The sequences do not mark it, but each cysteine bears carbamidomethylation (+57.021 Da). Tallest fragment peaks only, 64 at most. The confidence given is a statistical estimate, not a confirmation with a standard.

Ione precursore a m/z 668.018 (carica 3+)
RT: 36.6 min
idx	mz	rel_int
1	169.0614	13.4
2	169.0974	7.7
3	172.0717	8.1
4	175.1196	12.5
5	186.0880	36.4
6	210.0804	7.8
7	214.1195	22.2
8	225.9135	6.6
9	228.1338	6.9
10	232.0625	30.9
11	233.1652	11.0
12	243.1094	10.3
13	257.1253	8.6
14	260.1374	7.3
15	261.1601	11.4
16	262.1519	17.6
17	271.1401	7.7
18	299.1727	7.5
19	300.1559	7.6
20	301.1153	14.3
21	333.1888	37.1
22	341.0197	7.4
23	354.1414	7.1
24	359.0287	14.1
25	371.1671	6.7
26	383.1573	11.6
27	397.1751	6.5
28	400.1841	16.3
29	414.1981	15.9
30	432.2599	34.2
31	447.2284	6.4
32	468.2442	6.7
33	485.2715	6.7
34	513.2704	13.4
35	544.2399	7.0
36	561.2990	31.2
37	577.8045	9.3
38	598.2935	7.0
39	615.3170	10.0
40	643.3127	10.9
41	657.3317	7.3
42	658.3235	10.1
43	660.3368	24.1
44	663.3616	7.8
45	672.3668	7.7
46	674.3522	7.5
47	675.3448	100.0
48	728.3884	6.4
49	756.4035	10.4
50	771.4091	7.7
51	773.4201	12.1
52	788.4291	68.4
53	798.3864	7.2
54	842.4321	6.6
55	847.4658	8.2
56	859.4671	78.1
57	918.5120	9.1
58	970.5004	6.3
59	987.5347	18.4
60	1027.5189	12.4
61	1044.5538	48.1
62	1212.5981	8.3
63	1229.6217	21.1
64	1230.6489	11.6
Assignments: 175.1196 (y1+), 262.1519 (y2+), 333.1888 (y3+), 432.2599 (y4+), 561.2990 (y5+), 675.3448 (y6+), 788.4291 (y7+), 859.4671 (y8+), 1044.5538 (y10+), 1229.6217 (y12+), 615.3170 (y12++), 214.1195 (b2+), 271.1401 (b3+), 400.1841 (b4+), 513.2704 (b5+), 660.3368 (b6+), 773.4201 (b7+), 657.3317 (y6-H2O+), 658.3235 (y6-NH3+), 771.4091 (y7-NH3+), 842.4321 (y8-NH3+), 970.5004 (y9-NH3+), 1027.5189 (y10-NH3+), 577.8045 (y11-H2O++), 1212.5981 (y12-NH3+), 383.1573 (b4-NH3+), 643.3127 (b6-NH3+), 485.2715 (a5+), 172.0717 (int. NG), 186.0880 (int. GQ), 228.1338 (int. LN), 233.1652 (int. IF-CO), 243.1094 (int. GQG), 257.1253 (int. GQA), 261.1601 (int. IF), 299.1727 (int. IGQ), 300.1559 (int. GEI), 301.1153 (int. NGE), 371.1671 (int. GQGQ), 414.1981 (int. NGEI), 447.2284 (int. GEIF)
ID: VNGEIFIGQGQALNEVASR (very high)
Share of listed intensity explained: 78%
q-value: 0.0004
Residues the ladder does not order: V1-N2, G8-Q9, G10-Q11

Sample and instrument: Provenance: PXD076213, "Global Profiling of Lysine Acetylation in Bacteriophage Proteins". Protease used: trypsin. MS instrument: Q Exactive HF | fragmentation: HCD.